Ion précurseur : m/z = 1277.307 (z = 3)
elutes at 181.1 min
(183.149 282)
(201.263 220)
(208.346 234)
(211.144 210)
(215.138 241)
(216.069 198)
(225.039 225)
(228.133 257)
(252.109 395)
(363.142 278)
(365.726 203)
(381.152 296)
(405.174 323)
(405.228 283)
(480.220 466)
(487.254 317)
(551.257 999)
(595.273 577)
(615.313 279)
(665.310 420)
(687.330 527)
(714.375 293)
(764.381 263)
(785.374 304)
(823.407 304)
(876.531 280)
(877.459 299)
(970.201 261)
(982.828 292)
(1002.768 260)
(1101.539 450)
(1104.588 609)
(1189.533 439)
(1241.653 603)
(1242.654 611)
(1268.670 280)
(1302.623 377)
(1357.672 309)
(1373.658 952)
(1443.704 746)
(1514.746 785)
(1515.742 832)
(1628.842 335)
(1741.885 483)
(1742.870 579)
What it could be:
* HNEVAPHQFEIAPIFEQVNLASDHNLLVMEVMR at M+2: moderate, 80%
* HNEVAPHQFEIAPIFEQVN[+0.9840]LASDHNLLVMEVMR at M+1: very low, 15%
A deamidated peptide is hard to tell from a heavier isotope of the unmodified one.
Protein match: Glutamine synthetase (glnA, Q8KCK4) | Location: 271-303 | Precursor neutral mass: 3828.899 Da (M+2 peak)
Fragment annotation for the leading candidate:
183.15 int PI-CO
211.14 int PI
228.13 int QV
252.11 b2
363.14 b3-H2O
381.15 b3
405.17 int QFE
405.23 y3
480.22 b4
487.25 int PIFE
551.26 b5
595.27 b10++
615.31 int PIFEQ
665.31 y5
687.33 b12++
764.38 y6
785.37 b7
877.46 y7
1104.59 y9
1189.53 b10
1241.65 y10
1242.65 y10 isotope
1302.62 b11
1373.66 b12
1443.70 y12
1514.75 y13
1515.74 y13 isotope
1741.89 y15

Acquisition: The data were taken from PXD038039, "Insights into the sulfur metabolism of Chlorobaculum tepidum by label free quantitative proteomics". The biological material was derived from Chlorobaculum tepidum TLS. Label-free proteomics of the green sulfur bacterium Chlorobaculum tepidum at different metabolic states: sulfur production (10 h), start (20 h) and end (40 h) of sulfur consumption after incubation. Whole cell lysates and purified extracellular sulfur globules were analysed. Sample details: material: whole cell lysate; time: 20 hours post incubation. Peptides were generated by digestion with trypsin. Method used for fragmentation: HCD.